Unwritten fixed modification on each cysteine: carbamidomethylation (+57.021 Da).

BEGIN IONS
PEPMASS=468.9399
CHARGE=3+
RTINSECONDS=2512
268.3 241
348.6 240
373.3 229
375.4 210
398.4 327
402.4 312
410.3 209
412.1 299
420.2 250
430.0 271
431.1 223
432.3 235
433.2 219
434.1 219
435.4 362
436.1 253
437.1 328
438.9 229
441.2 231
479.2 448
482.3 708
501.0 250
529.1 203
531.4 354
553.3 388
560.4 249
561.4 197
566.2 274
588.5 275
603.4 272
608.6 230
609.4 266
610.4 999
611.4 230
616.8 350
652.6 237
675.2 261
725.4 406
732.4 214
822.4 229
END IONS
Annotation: y4 (482.3); y5 (553.3); y6 (610.4); y7 (725.4); y8²⁺ (420.2); b5 (479.2); b6 (566.2); b8²⁺ (398.4); y8-NH3 (822.4); b12-H2O²⁺ (560.4); b13-H2O²⁺ (616.8); y6 13C (611.4)
Likeliest peptide: GK(+8)ATISNDGATILK(+8), probability 99%
Modified residues: a heavy SILAC label on K2 and a heavy SILAC label on K14
Elemental formula: C47[13C]12H105N13[15N]4O21
Precursor mass error: +1.7 ppm
Protein's organism: Homo sapiens
Stretches of unproven order: G1-I5, T11-K14

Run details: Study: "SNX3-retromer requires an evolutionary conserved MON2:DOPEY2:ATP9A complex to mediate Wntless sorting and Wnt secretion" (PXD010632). Taxon: Homo sapiens. Conditions of this sample: strain: RPE-1; material: cell lysate; extract: GFP nanotrap immunoprecipitation; silac channels: GFP (light), GFP-SNX3 (medium), GFP-SNX12 (heavy). For digestion, trypsin was used. Spectra were recorded on LTQ Orbitrap Velos using CID fragmentation. The fragment scans are low resolution (about ±0.5 m/z).